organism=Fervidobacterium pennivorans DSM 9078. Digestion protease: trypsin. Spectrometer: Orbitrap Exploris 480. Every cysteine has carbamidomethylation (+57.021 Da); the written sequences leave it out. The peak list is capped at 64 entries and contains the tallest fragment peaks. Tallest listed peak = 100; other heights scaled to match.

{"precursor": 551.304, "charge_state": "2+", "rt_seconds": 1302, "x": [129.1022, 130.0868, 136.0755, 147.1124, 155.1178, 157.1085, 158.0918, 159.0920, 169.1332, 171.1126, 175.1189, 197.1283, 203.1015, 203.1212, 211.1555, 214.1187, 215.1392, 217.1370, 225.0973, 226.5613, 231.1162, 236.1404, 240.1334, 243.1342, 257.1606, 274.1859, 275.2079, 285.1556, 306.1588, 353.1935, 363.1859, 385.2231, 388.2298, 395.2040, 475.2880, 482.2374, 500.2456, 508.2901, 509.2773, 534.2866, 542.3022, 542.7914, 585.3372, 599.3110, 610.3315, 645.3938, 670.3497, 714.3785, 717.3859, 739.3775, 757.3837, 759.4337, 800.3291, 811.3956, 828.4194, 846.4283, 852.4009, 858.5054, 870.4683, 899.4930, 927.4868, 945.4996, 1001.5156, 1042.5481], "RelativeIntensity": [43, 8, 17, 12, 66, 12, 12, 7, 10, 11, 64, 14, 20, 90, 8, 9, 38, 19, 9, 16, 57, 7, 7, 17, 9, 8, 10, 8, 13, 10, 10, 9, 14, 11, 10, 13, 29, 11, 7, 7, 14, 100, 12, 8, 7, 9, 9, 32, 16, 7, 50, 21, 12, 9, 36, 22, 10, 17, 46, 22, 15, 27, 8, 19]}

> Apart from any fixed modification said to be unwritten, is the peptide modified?
No, none to report.

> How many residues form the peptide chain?
The peptide is 9 residues long.

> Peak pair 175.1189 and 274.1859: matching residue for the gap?
Observed 99.0670, residue mass 99.0684, matched to valine (V).

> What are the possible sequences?
RVESLENVR, probability 0.99

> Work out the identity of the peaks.
175.1189  y1
274.1859  y2
388.2298  y3
717.3859  y6
846.4283  y7
945.4996  y8
385.2231  b3
585.3372  b5
714.3785  b6
828.4194  b7
927.4868  b8
157.1085  y1-H2O
158.0918  y1-NH3
257.1606  y2-NH3
500.2456  y4-NH3
811.3956  b7-NH3
899.4930  a8
542.3022  prec-H2O^2
542.7914  prec-NH3^2

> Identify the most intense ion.
The ion prec-NH3^2 accounts for m/z 542.7914: the whole peptide after loss of ammonia.

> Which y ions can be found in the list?
y1, y2, y3, y6, y7 and y8.

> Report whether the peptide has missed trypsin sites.
1, C-terminal to R1.

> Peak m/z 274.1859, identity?
m/z 274.1859 corresponds to y2, i.e. the last 2 residues (VR), charge 1+.